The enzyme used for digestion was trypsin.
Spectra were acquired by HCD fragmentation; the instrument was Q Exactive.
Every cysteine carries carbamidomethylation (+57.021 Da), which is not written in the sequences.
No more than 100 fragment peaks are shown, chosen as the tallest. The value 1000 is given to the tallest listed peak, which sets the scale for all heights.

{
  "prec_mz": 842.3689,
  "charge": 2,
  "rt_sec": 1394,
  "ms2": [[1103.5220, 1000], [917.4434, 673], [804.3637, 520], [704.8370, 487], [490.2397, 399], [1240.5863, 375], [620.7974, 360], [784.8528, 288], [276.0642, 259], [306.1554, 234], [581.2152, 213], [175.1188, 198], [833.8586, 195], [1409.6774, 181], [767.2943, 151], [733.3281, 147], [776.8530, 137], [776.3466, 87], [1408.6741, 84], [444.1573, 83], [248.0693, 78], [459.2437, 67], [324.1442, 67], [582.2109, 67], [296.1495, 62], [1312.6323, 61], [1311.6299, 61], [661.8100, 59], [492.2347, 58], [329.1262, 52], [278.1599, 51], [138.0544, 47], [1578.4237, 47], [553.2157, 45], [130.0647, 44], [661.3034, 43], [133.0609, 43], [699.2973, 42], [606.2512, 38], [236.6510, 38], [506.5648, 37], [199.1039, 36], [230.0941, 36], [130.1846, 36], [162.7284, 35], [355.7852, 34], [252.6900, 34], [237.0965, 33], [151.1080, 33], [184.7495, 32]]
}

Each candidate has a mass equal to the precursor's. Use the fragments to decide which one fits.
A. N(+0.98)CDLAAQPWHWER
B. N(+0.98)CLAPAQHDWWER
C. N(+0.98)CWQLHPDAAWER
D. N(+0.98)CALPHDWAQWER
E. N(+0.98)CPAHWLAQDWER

Option E. Looking at matched b and y ions, we get 6 for A, 6 for B, 6 for C, 6 for D and 16 for E.

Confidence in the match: 0.99
Fragment assignments:
mz,ion
1103.52,y8
917.44,y7
804.36,y6
704.84,y11^2
490.24,y3
1240.59,y9
620.80,y9^2
784.85,y12^2
276.06,b2
306.16,int PAH
581.22,b5
175.12,y1
833.86,p-NH3^2
767.29,b6
733.33,y5
776.85,y12-NH3^2+i
776.35,y12-NH3^2
1408.67,y11
444.16,b4
248.07,a2
324.14,int HW
296.15,int HW-CO
1312.63,y10+i
1311.63,y10
492.23,int PAHW
329.13,int CPA
553.22,a5